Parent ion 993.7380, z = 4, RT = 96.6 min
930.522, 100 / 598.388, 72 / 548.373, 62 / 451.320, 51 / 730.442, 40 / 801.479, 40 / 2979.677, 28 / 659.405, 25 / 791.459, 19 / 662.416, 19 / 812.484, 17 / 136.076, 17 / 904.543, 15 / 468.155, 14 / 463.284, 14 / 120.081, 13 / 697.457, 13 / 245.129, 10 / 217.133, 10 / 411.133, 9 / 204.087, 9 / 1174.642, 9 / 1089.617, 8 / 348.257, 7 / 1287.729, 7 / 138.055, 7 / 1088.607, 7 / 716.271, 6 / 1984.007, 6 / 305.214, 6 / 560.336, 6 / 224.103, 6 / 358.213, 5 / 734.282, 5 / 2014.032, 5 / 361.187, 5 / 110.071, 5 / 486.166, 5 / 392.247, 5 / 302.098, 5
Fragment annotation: 451.320 y1, 548.373 y2, 662.416 y3, 791.459 y4, 904.543 y5, 392.247 b1, 463.284 b2, 560.336 b3, 659.405 b4, 730.442 b5, 801.479 b6, 930.522 b7, 1174.642 b9, 1287.729 b10, 1984.007 b17, 217.133 int. PF-CO, 245.129 int. PF, 358.213 int. PFL, 120.081 F immonium, 136.076 Y immonium, 305.214 whole tag
Possible sequences:
1. [+304.2071]-SAPVAAEPFLSGTSSNYVEEM[+15.9949]YC[+57.0215]AWLENPK[+304.2071], 60%
2. [+304.2071]-SAPVAAEPFLSGTSSNYVEEMYC[+57.0215]AW[+15.9949]LENPK[+304.2071], 40%
The fragments leave the site open.
Protein match: 2-oxoglutarate dehydrogenase complex component E1 (Ogdh, Q5XI78)
Position in protein: 41-70

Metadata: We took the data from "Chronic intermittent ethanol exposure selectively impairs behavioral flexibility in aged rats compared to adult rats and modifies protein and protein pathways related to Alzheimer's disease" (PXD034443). In terms of species, the sample is from Rattus norvegicus. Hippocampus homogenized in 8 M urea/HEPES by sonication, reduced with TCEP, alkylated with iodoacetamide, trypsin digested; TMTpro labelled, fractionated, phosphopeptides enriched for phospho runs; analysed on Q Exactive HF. The sample: material: hippocampus; time: aged (70 weeks old at start); tmt mix: ethanol gavage and water gavage rats; fraction: 23. Peptides were produced with trypsin as the protease. Spectra were acquired on Q Exactive HF.